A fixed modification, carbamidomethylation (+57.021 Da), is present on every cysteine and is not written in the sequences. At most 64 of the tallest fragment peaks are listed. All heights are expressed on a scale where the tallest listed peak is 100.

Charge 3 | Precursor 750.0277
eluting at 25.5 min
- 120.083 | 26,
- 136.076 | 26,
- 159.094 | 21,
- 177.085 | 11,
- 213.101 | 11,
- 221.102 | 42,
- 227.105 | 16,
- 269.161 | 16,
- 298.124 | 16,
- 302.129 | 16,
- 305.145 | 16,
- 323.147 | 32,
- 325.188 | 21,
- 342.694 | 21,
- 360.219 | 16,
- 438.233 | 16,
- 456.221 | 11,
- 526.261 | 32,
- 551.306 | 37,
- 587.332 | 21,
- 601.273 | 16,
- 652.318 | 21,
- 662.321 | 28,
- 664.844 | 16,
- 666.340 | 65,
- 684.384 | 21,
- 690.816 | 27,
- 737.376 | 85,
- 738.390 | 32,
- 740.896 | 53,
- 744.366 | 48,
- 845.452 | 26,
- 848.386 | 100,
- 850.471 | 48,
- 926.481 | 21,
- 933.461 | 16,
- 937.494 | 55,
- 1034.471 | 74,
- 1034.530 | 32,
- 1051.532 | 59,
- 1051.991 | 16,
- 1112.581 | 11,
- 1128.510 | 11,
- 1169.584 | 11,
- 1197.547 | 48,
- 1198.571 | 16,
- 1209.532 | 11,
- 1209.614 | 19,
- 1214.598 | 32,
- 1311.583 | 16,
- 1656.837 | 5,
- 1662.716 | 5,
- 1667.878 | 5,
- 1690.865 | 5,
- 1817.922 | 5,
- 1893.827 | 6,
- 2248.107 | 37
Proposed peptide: NAHPELGEWYNSLADLYQK, almost certain
Modifications: none
Monoisotopic mass: 2247.0596 Da
Precursor error: +0.7 ppm
Intensity explained: 51%
Cleavages seen: 10 of 18
Residues the ladder does not order: N1-H3, P4-L6, G7-E8, D15-L16, Y17-K19
Ion assignments:
b8: 848.386
y6: 737.376
b9: 1034.471
y5: 666.340
y9: 1051.532
y8: 937.494
prec-NH3+++: 744.366
y7: 850.471
b10: 1197.547
y9-NH3: 1034.530
b3: 323.147
y10: 1214.598
b6: 662.321
imm. Y: 136.076
imm. W: 159.094
y3: 438.233
b11: 1311.583

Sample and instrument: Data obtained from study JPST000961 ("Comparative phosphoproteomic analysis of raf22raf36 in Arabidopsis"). The sample originates from Arabidopsis thaliana. The protease used was trypsin. The data come from TripleTOF 5600.